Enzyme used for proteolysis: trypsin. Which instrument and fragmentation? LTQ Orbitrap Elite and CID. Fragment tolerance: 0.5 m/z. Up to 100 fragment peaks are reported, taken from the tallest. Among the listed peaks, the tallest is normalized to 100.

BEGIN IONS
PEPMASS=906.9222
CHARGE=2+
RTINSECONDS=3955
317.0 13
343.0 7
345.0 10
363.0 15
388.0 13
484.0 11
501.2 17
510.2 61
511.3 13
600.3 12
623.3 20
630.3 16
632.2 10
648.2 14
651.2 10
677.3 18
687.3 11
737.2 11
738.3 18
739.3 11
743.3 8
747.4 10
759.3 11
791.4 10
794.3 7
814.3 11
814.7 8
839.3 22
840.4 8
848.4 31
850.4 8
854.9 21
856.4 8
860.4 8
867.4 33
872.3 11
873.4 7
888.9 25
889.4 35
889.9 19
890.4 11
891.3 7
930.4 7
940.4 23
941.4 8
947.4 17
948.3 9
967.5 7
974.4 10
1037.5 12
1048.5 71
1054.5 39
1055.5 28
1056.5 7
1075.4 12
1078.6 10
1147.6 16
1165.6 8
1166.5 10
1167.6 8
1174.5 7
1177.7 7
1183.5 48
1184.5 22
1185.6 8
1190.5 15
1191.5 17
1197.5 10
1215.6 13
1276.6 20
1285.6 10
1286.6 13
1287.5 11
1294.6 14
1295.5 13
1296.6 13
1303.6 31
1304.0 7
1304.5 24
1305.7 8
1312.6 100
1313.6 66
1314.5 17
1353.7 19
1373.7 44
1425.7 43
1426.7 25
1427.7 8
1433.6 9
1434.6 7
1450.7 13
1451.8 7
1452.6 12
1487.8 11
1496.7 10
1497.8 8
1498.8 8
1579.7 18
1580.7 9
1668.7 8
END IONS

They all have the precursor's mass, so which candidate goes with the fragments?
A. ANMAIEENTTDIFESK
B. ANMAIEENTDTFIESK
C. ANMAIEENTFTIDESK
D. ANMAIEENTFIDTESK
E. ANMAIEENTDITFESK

Option: A; peptide: ANMAIEENTTDIFESK.

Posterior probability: 99%
Fragment assignments:
  1312.6 y11
  1313.6 y11+i
  510.2 y4
  1183.5 y10
  1425.7 y12
  1054.5 y9
  1303.6 b12
  1055.5 y9+i
  1426.7 y12+i
  940.4 y8
  839.3 y7
  1184.5 y10+i
  623.3 y5
  1579.7 b14
  738.3 y6
  501.2 b5
  630.3 b6
  1190.5 b11
  363.0 y3
  1294.6 y11-H2O
  1295.5 y11-H2O+i
  317.0 b3
  1450.7 b13
  1286.6 b12-NH3
  388.0 b4
  511.3 y4+i
  1037.5 y9-NH3
  1075.4 b10
  1287.5 b12-NH3+i
  739.3 y6+i
  759.3 b7
  1285.6 b12-H2O
  1166.5 y10-NH3
  974.4 b9
  1496.7 y13
  1580.7 b14+i
  1433.6 b13-NH3
  1497.8 y13+i
  840.4 y7+i
  856.4 b8-NH3
  1165.6 y10-H2O
  1167.6 y10-NH3+i
  814.7 y14²⁺
  941.4 y8+i
  1434.6 b13-NH3+i
  1451.8 b13+i